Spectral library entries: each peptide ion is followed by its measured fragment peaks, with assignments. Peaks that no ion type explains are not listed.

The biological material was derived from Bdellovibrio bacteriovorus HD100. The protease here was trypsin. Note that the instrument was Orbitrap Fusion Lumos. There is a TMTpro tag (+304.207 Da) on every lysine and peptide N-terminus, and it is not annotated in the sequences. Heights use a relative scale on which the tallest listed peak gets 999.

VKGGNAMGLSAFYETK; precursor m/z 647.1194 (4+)
991.542 = 47 [y5]
973.529 = 21 [y5-H2O]
871.497 = 78 [b12^2]
844.473 = 196 [y4]
826.460 = 29 [y4-H2O]
797.964 = 293 [b11^2]
788.959 = 259 [b11-H2O^2]
762.445 = 368 [b10^2]
753.440 = 383 [b10-H2O^2]
718.930 = 273 [b9^2]
681.409 = 331 [y3]
662.388 = 999 [b8^2]
633.877 = 457 [b7^2]
568.357 = 628 [b6^2]
552.367 = 540 [y2]
532.839 = 264 [b5^2]
475.817 = 35 [b4^2]
451.320 = 394 [y1]
418.796 = 48 [b2^2]
413.734 = 31 [y4-H2O^2]
404.282 = 62 [b1]
376.287 = 14 [a1]
311.138 = 31 [internal FY]
305.214 = 53 [tag ion]
293.112 = 64 [internal YE]
283.144 = 79 [internal FY-CO]
276.687 = 18 [y2^2]
265.118 = 50 [internal YE-CO]
136.075 = 234 [immonium Y]
120.080 = 224 [immonium F]
Estimated confidence: very high

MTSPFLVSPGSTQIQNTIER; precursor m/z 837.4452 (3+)
1530.791 = 55 [y14 13C]
1529.785 = 45 [y14]
1430.718 = 237 [y13]
1413.704 = 24 [y13-NH3]
1343.686 = 607 [y12]
1326.664 = 57 [y12-NH3]
1325.677 = 27 [y12-H2O]
1246.634 = 173 [y11]
1229.610 = 21 [y11-NH3]
1189.614 = 89 [y10]
1167.636 = 91 [b8]
1149.628 = 38 [b8-H2O]
1102.582 = 114 [y9]
1080.605 = 135 [b7]
1052.612 = 25 [a7]
1001.534 = 133 [y8]
984.510 = 36 [y8-NH3]
981.537 = 428 [b6]
953.543 = 90 [a6]
873.475 = 212 [y7]
868.453 = 999 [b5]
840.459 = 140 [a5]
760.391 = 249 [y6]
743.366 = 40 [y6-NH3]
742.381 = 22 [y6-H2O]
716.365 = 45 [y13^2 13C]
715.864 = 38 [y13^2]
672.346 = 214 [y12^2]
663.839 = 43 [y12-NH3^2]
632.334 = 110 [y5]
624.333 = 546 [b3]
606.322 = 294 [b3-H2O]
596.337 = 39 [a3]
584.302 = 40 [internal PGSTQI]
537.301 = 120 [b2]
518.292 = 51 [y4]
471.218 = 57 [internal PGSTQ]
436.254 = 127 [b1]
417.245 = 50 [y3]
408.260 = 23 [a1]
358.211 = 29 [internal PFL]
304.161 = 52 [y2]
300.190 = 27 [internal LVS]
245.128 = 46 [internal PF]
242.113 = 73 [internal SPG]
230.113 = 21 [internal TQ]
224.102 = 24 [internal SPG-H2O]
187.107 = 28 [internal VS]
175.118 = 67 [y1]
155.081 = 45 [internal PG]
Estimated confidence: very high

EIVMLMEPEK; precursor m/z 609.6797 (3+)
1150.614 = 38 [b7]
1021.574 = 76 [b6]
937.492 = 36 [y5]
890.528 = 401 [b5]
862.536 = 43 [a5]
806.451 = 63 [y4]
788.443 = 92 [y4-H2O]
777.446 = 999 [b4]
749.452 = 40 [a4]
677.412 = 805 [y3]
646.407 = 995 [b3]
580.359 = 299 [y2]
562.349 = 126 [y2-H2O]
547.339 = 328 [b2]
519.345 = 47 [a2]
451.318 = 501 [y1]
434.256 = 181 [b1]
406.258 = 30 [a1]
339.209 = 479 [y3^2]
330.203 = 31 [y3-H2O^2]
305.213 = 47 [tag ion]
227.101 = 65 [internal EP]
209.090 = 46 [internal EP-H2O]
199.107 = 71 [internal EP-CO]
Estimated confidence: very high